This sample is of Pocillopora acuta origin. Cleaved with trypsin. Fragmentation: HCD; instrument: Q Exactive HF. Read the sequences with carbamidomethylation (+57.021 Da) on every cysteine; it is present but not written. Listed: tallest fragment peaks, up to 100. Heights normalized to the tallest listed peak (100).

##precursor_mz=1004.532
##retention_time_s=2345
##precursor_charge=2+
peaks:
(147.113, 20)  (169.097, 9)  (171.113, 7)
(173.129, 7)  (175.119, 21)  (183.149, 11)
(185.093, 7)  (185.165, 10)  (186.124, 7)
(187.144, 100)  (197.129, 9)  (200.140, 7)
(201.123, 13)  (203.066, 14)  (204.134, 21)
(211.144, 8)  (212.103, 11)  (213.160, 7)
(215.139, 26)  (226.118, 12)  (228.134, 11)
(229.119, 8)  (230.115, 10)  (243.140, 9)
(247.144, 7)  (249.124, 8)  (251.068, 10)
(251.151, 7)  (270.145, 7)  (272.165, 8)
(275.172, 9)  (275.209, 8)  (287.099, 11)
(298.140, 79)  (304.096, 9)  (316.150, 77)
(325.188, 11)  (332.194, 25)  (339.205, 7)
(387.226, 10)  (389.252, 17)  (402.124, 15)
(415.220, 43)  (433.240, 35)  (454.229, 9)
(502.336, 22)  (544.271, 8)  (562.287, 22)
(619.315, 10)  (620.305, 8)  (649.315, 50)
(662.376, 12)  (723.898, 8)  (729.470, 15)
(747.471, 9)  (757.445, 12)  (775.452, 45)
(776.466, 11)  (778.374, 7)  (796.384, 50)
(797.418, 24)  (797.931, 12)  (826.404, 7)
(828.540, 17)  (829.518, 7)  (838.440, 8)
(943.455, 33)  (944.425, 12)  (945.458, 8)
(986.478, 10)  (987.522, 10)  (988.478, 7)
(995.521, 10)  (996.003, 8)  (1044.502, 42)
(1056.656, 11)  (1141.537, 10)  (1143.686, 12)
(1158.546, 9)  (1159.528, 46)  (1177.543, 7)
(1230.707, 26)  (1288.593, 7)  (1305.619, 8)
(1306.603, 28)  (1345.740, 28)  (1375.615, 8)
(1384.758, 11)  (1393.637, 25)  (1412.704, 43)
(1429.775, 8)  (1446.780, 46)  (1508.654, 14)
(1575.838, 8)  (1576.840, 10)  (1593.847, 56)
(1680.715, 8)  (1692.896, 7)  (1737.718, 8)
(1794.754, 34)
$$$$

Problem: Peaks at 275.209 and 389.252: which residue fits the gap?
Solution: Gap of 114.043 observed, consistent with residue mass 114.043 for asparagine (N).

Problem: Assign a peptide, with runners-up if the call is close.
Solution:
- DSLVFTDSSLDVNILNKK [99%]

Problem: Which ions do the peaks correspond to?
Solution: 147.113 -> y1, 203.066 -> b2, 275.209 -> y2, 298.140 -> b3-H2O, 316.150 -> b3, 387.226 -> a4, 389.252 -> y3, 415.220 -> b4, 502.336 -> y4, 544.271 -> b5-H2O, 562.287 -> b5, 723.898 -> y13^2+, 729.470 -> y6, 778.374 -> b7, 797.418 -> y14^2+, 828.540 -> y7, 838.440 -> y15-NH3^2+, 995.521 -> p-H2O^2+, 1056.656 -> y9, 1143.686 -> y10, 1230.707 -> y11, 1345.740 -> y12, 1393.637 -> b13, 1429.775 -> y13-NH3, 1446.780 -> y13, 1575.838 -> y14-H2O, 1576.840 -> y14-NH3, 1593.847 -> y14, 1692.896 -> y15